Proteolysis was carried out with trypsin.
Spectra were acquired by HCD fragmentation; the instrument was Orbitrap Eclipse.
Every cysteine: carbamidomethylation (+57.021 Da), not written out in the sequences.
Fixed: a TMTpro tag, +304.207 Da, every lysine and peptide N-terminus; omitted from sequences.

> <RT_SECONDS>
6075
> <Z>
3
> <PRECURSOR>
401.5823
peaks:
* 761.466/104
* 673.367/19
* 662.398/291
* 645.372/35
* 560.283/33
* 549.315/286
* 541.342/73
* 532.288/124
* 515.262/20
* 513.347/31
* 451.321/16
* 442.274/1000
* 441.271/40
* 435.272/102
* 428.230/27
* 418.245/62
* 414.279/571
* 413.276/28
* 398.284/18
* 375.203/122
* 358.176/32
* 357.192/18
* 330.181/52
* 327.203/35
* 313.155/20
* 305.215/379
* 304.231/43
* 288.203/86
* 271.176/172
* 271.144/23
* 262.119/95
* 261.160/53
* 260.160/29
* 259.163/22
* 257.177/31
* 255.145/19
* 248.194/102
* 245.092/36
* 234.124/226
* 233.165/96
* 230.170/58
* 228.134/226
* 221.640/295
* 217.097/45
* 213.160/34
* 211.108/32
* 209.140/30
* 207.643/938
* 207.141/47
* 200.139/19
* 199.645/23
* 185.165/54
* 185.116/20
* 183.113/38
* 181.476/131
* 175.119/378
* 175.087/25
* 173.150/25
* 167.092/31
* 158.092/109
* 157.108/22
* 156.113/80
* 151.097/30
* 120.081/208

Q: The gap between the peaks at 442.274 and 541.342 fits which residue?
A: They sit 99.068 apart, and that matches valine (V) (residue mass 99.068).

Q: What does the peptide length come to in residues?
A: It has 7 residues.

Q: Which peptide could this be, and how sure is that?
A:
  HVLNFLR | very strong, 99%

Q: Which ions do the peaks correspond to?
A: 120.08 imm. F, 157.11 y1-H2O, 158.09 y1-NH3, 175.12 y1, 185.17 internal VL-CO, 200.14 internal LN-CO, 213.16 internal VL, 221.64 b1++, 228.13 internal LN, 233.17 internal FL-CO, 234.12 internal NF-CO, 261.16 internal FL, 262.12 internal NF, 271.18 b2++, 288.20 y2, 305.22 intact tag, 327.20 internal VLN, 375.20 internal LNF, 414.28 a1, 418.25 y3-NH3, 435.27 y3, 442.27 b1, 513.35 a2, 532.29 y4-NH3, 541.34 b2, 549.32 y4, 645.37 y5-NH3, 662.40 y5, 761.47 y6

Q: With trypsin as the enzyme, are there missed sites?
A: It has none.